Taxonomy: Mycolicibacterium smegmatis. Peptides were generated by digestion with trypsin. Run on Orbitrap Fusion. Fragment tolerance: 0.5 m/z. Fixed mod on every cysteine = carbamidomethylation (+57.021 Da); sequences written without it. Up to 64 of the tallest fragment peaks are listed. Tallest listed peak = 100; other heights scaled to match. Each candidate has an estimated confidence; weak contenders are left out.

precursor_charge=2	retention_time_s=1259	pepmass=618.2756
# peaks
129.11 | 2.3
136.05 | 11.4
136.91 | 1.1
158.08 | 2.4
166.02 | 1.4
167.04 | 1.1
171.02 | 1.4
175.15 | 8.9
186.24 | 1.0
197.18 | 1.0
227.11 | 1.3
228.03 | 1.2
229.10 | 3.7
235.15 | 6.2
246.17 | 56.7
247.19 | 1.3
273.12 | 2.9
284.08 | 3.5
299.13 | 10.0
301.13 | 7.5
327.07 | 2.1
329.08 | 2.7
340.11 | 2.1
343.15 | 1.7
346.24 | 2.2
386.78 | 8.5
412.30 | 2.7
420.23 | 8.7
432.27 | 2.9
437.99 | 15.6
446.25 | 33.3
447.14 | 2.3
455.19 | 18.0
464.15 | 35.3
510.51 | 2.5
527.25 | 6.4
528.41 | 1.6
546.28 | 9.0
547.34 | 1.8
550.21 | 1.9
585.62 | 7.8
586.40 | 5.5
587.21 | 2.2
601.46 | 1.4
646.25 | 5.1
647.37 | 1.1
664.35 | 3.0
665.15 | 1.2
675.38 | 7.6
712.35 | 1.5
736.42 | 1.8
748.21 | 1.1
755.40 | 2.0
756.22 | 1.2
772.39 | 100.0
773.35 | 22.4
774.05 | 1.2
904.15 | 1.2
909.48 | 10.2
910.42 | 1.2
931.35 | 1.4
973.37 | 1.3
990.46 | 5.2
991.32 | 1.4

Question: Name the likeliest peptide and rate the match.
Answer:
#1 YYHPENADAR (99%)

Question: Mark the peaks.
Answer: 158.08 [y1-NH3] | 175.15 [y1] | 229.10 [y2-NH3] | 246.17 [y2] | 299.13 [a2] | 327.07 [b2] | 386.78 [y7^2] | 432.27 [y4] | 446.25 [b3-H2O] | 447.14 [b3-H2O iso1] | 455.19 [y8^2] | 464.15 [b3] | 546.28 [y5] | 547.34 [y5 iso1] | 675.38 [y6] | 772.39 [y7] | 773.35 [y7 iso1] | 909.48 [y8] | 910.42 [y8 iso1] | 990.46 [b8] | 991.32 [b8 iso1]

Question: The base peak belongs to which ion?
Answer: The ion at m/z 772.39 is y7, corresponding to the last 7 residues (PENADAR), charge 1+.

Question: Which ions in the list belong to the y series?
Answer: y1, y2, y4, y5, y6, y7 and y8.

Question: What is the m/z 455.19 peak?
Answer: m/z 455.19: y8^2, the last 8 residues (HPENADAR), charge 2+.